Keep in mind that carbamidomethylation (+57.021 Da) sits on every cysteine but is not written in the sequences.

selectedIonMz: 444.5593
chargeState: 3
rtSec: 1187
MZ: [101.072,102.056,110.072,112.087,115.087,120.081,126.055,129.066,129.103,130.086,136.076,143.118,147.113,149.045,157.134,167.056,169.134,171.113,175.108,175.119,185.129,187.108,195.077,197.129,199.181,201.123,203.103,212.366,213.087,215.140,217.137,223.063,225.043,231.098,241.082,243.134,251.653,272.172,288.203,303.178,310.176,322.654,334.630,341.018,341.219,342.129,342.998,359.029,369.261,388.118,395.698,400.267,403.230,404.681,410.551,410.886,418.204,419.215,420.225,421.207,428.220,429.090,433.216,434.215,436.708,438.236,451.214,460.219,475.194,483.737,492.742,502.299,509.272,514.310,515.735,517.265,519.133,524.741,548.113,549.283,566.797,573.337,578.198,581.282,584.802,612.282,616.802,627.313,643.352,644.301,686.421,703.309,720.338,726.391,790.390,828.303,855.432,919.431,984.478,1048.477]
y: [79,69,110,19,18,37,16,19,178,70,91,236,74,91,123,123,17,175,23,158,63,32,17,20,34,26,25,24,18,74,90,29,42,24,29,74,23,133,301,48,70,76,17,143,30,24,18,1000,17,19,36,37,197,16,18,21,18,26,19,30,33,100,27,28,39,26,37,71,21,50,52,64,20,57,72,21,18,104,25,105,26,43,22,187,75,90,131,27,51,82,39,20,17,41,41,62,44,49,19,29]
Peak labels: y1 +R = 175.119; y2 +P = 272.172; y3 +K = 400.267; y4 +N = 514.310; y5 +E = 643.352; y6 +M(ox) = 790.390; y6^2 = 395.698; y7 +E = 919.431; y7^2 = 460.219; y8 +E = 1048.477; y8^2 = 524.741; y9^2 +L = 581.282; y10^2 +A = 616.802; b2 +VA = 171.113; y6-CH4SO = 726.391; y7-CH4SO = 855.432; y7-CH4SO^2 = 428.220; y7-H2O^2 = 451.214; y8-CH4SO = 984.478; y8-CH4SO^2 = 492.742; y8-H2O^2 = 515.735; y9-CH4SO^2 = 549.283; y10-CH4SO^2 = 584.802; a2 = 143.118; E immonium = 102.056; R-NH3 immonium = 112.087
Top candidate: VALEEM(ox)ENKPR - near certain, 99%
Mods: oxidation on M6 | Molecular formula: C55H94N16O20S | Intensity explained: 31% | Cleavages seen: 10 of 10 | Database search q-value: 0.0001 | Protein match: E3 ubiquitin-protein ligase UBR4 (Ubr4, A2AN08) | Residues: 4859-4869 | Protein's organism: Mus musculus

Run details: Source species: Mus musculus. Recorded for this sample: strain: T. gondii ME49 expressing GFP and luciferase; material: bone marrow-derived dendritic cells; treatment: Toxoplasma gondii infection; time: 2 h post-infection. Digest: trypsin. Precursors were fragmented using HCD; instrument: Q Exactive HF.